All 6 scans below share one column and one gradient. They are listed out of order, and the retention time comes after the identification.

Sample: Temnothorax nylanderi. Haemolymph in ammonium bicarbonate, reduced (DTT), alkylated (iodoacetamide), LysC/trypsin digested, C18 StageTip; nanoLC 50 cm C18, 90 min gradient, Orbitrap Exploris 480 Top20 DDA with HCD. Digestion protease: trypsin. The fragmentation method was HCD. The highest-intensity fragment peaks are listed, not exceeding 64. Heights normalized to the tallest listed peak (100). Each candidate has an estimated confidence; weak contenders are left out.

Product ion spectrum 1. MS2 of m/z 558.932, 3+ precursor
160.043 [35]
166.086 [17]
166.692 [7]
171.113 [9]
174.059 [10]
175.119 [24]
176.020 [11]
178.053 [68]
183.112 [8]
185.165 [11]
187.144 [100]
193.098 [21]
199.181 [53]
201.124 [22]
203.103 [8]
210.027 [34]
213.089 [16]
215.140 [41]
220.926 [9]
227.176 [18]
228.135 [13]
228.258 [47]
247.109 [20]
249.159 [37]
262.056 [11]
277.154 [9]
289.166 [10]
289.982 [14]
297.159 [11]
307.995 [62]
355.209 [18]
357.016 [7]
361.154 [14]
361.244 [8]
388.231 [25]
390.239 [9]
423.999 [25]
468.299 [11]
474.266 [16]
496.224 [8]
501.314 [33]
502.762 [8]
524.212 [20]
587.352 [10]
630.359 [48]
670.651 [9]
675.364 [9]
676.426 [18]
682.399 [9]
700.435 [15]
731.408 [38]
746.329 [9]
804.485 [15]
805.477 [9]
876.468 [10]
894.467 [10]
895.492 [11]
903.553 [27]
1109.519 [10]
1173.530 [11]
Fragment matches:
- y1 +R, 175.119
- y2 +N, 289.166
- y3 +V, 388.231
- y4 +L, 501.314
- y5 +E, 630.359
- y6 +T, 731.408
- y7 +Y, 894.467
- b2 +VM[Oxidation], 247.109
- b3 +N, 361.154
- b4 +Y, 524.212
- y7-H2O, 876.468
- y8-H2O²⁺, 502.762
- b2-CH4SO, 183.112
- a4, 496.224
Sequence: VM[Oxidation]NYEQYTELVNR
Estimated confidence: 99%
Also possible: none found
Elution time: 72.6 minutes

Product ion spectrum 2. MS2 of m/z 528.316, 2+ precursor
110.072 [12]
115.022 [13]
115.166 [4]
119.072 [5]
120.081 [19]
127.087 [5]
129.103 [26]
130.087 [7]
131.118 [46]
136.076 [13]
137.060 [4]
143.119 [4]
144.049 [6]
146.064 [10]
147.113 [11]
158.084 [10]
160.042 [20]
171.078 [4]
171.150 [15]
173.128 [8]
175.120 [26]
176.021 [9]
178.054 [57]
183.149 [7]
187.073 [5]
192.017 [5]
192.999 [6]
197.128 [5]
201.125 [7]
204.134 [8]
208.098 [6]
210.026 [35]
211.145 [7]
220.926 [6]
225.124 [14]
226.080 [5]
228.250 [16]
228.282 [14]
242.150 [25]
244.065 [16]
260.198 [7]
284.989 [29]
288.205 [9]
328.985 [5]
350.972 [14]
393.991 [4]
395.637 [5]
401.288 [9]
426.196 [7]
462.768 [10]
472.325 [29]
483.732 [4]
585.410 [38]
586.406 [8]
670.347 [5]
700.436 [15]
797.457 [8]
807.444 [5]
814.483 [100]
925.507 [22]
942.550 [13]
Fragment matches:
- y1 +R, 175.120
- y2 +I, 288.205
- y3 +L, 401.288
- y4 +A, 472.325
- y5 +I, 585.410
- y6 +D, 700.436
- y7 +N, 814.483
- b2 +LQ, 242.150
- y7-NH3, 797.457
- y8-NH3, 925.507
- y8-H2O²⁺, 462.768
- b2-NH3, 225.124
Sequence: LQNDIALIR
Estimated confidence: 99%
Also possible: none found
Elution time: 68.5 minutes

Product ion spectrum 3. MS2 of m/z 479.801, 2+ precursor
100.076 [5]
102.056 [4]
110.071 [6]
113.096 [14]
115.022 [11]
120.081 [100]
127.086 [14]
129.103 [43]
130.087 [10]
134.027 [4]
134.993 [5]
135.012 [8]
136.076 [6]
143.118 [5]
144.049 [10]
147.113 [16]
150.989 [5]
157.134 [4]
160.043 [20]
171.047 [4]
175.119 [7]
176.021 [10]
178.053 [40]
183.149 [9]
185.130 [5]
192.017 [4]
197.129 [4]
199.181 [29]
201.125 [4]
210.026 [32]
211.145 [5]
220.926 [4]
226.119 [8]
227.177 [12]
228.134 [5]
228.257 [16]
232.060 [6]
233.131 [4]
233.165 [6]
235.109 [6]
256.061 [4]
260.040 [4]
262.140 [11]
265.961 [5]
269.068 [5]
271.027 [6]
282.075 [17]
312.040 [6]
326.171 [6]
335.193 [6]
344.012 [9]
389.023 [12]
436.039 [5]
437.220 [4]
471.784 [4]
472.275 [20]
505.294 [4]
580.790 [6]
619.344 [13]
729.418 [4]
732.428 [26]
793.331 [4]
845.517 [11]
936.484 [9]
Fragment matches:
- y1 +K, 147.113
- y3 +TS, 335.193
- y6 +NGL, 619.344
- y7 +L, 732.428
- y8 +L, 845.517
- b2 +IL, 227.177
- y1-H2O, 129.103
- y1-NH3, 130.087
- a2, 199.181
Sequence: ILLNGLTSK
Estimated confidence: 99%
Also possible: none found
Elution time: 67.1 minutes

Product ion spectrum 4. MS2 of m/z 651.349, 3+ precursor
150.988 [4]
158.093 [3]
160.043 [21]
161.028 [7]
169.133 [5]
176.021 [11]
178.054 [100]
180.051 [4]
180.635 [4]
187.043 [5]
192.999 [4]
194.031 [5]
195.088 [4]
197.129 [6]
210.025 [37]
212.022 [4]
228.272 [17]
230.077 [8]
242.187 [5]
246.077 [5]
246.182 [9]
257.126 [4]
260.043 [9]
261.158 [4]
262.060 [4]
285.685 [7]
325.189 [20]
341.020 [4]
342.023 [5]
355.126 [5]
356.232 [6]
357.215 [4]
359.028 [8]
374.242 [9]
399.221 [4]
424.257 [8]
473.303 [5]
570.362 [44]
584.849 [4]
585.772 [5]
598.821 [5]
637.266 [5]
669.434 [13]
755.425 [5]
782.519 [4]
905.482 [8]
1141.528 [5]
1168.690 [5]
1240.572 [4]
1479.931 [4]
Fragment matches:
- y2 +VK, 246.182
- y3 +Q, 374.242
- y4 +V, 473.303
- y5 +P, 570.362
- y5²⁺, 285.685
- y6 +V, 669.434
- y7 +I, 782.519
- y10 +KEE, 1168.690
- y10²⁺, 584.849
- y13²⁺ +GHF, 755.425
- y16²⁺ +NDA, 905.482
- b3 +AAN, 257.126
- b7, 637.266
- b11²⁺, 585.772
- y3-H2O, 356.232
- y3-NH3, 357.215
- b4-NH3, 355.126
- int PVQ, 325.189
- int VPVQ, 424.257
Sequence: AANDAGHFKEEIVPVQVK
Estimated confidence: 99%
Also possible: none found
Elution time: 60.2 minutes

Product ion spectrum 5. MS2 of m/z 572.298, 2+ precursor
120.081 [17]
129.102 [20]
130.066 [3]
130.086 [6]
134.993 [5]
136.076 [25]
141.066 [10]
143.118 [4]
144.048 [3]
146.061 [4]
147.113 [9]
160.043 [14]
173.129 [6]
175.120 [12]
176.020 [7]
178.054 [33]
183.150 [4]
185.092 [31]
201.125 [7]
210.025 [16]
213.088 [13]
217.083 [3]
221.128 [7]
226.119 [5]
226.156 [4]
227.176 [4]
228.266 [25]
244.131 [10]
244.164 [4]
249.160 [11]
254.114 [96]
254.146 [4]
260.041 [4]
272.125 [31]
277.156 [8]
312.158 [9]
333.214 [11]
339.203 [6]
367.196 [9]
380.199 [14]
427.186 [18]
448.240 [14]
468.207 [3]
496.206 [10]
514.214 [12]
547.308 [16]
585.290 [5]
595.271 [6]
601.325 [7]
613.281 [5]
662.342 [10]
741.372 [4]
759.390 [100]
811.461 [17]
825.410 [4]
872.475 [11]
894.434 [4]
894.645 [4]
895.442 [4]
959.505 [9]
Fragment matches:
- y1 +K, 147.113
- y3 +SV, 333.214
- y4 +D, 448.240
- y5 +V, 547.308
- y6 +D, 662.342
- y7 +P, 759.390
- y7²⁺, 380.199
- y8 +L, 872.475
- y9 +S, 959.505
- b2 +[Acetyl]-AA, 185.092
- b3 +S, 272.125
- y1-H2O, 129.102
- y1-NH3, 130.086
- y7-H2O, 741.372
- b3-H2O, 254.114
- b4-H2O, 367.196
- a3, 244.131
- int SL-CO, 173.129
- int SL, 201.125
- int PD, 213.088
- int PDV, 312.158
- int PDVD, 427.186
- int PDVDS, 514.214
- int PDVDSV, 613.281
Sequence: [Acetyl]-AASLPDVDSVK
Estimated confidence: 99%
Also possible: none found
Elution time: 78.6 minutes

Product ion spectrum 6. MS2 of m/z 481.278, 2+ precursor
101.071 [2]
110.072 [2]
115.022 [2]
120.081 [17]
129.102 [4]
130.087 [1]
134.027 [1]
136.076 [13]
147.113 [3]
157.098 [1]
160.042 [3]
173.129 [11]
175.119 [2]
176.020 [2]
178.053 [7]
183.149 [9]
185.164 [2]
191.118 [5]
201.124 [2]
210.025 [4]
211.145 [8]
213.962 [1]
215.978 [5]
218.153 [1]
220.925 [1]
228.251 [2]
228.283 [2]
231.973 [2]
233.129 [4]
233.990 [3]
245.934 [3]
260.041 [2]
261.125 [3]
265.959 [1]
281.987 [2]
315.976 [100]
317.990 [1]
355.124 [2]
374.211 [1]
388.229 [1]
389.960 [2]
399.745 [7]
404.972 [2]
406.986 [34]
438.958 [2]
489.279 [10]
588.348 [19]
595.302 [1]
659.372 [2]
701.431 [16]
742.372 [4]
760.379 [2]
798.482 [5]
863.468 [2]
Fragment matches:
- y1 +R, 175.119
- y3 +VN, 388.229
- y4 +T, 489.279
- y5 +V, 588.348
- y6 +L, 701.431
- y7 +P, 798.482
- y7²⁺, 399.745
- b2 +YP, 261.125
- b3 +L, 374.211
- a2, 233.129
- immonium Y, 136.076
Sequence: YPLVTVNR
Estimated confidence: 99%
Also possible: none found
Elution time: 56.3 minutes